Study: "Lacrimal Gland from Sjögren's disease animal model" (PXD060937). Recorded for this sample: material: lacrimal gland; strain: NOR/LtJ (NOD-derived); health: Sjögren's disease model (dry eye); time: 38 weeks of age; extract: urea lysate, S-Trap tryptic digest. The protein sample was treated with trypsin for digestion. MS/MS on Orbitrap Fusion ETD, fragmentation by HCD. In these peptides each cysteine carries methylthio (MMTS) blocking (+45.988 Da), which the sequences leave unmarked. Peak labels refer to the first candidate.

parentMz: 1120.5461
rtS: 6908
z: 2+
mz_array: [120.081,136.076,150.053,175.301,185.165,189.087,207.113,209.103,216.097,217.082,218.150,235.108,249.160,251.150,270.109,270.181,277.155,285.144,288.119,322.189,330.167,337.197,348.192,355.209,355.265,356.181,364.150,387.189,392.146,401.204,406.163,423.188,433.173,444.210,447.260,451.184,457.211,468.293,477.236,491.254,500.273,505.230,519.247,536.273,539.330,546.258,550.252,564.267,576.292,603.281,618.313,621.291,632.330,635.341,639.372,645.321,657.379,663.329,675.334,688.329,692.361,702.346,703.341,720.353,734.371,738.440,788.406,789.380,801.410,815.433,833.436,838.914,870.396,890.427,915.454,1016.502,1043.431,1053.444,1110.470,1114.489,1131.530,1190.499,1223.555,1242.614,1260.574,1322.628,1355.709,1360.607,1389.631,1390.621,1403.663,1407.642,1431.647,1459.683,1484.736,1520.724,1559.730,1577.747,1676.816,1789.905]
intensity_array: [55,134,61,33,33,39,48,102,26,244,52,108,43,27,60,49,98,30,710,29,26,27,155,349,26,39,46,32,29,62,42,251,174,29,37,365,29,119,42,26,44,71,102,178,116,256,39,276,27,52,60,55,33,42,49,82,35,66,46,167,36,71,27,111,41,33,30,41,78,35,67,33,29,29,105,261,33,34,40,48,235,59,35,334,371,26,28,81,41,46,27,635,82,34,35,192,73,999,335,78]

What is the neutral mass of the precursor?
2239.078 Da, which is the difference m/z − 1.00728 multiplied by 2.

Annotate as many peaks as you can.
y14+ 1577.747, b3+ 288.119, y12+ 1407.642, y11+ 1260.574, b4+ 451.184, y3+ 355.209, y15+ 1676.816, b5+ 564.267, y9+ 1016.502, b5-H2O+ 546.258, a4+ 423.188, b2+ 217.082, y10+ 1131.530, y13+ 1520.724, a5+ 536.273, b4-H2O+ 433.173, y6+ 688.329, int(AYL) 348.192, imm(Y) 136.076, y4+ 468.293, y5+ 539.330, b7+ 720.353, int(AY) 235.108, y8+ 915.454, int(HA) 209.103, int(YL) 277.155, b6-H2O+ 645.321, y16+ 1789.905, y7+ 801.410, y14-H2O+ 1559.730, int(LFED) 505.230, b7-H2O+ 702.346, b8+ 833.436, b3-H2O+ 270.109, imm(F) 120.081, y2+ 218.150, int(LVG) 270.181, int(AY-CO) 207.113, int(EAY) 364.150, y12-NH3+ 1390.621, int(YL-CO) 249.160, int(EAYL) 477.236, y12-H2O+ 1389.631, y14++ 789.380, a2+ 189.087, int(AYLV) 447.260, a7+ 692.361, b8-H2O+ 815.433, y15++ 838.914, int(AIH) 322.189, int(DTNL) 444.210, int(FED) 392.146, y3-H2O+ 337.197, int(IH) 251.150, int(TN) 216.097

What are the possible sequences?
SEAYLVGLFEDTNLCAIHAK
Assignment confidence: highly likely
Also possible: -

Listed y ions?
y2, y3, y4, y5, y6, y7, y8, y9, y10, y11, y12, y13, y14, y15 and y16.

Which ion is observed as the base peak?
m/z: 1577.747 | Ion: y14+ | Description: the last 14 residues (GLFEDTNLCAIHAK), charge 1+